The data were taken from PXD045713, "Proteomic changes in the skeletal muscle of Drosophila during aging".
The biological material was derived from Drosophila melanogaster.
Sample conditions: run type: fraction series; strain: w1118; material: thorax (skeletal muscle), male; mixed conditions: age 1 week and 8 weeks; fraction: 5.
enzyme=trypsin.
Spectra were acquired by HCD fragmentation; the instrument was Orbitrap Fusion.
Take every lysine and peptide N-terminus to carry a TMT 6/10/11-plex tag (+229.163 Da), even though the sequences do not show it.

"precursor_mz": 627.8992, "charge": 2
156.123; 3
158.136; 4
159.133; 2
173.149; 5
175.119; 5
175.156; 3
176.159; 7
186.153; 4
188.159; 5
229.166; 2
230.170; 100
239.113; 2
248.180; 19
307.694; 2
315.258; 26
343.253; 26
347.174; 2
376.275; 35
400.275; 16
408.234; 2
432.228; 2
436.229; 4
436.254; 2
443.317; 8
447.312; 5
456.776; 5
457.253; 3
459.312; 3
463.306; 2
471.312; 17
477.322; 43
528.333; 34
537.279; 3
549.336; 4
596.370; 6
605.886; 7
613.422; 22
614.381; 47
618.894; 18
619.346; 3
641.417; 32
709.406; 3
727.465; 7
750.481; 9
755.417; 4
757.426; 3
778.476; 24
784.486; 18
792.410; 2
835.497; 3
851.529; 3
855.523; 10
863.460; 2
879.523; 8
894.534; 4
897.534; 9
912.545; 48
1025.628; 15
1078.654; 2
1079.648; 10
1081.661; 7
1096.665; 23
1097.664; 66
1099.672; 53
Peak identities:
376.28,y1 +K
477.32,y2 +T
614.38,y3 +H
727.47,y4 +I
784.49,y5 +G
855.52,y6 +A
912.55,y7 +G
456.78,y7(2+)
343.25,b1 +I
400.28,b2 +G
471.31,b3 +A
528.33,b4 +G
641.42,b5 +I
778.48,b6 +H
879.52,b7 +T
459.31,y2-H2O
596.37,y3-H2O
894.53,y7-H2O
315.26,a1
443.32,a3
613.42,a5
750.48,a6
851.53,a7
618.89,parent-H2O(2+)
239.11,internal-HT
230.17,whole tag
Top hit: IGAGIHTK
Certainty: 0.99
Bond coverage: 7 of 7
Neutral mass: 1253.784 Da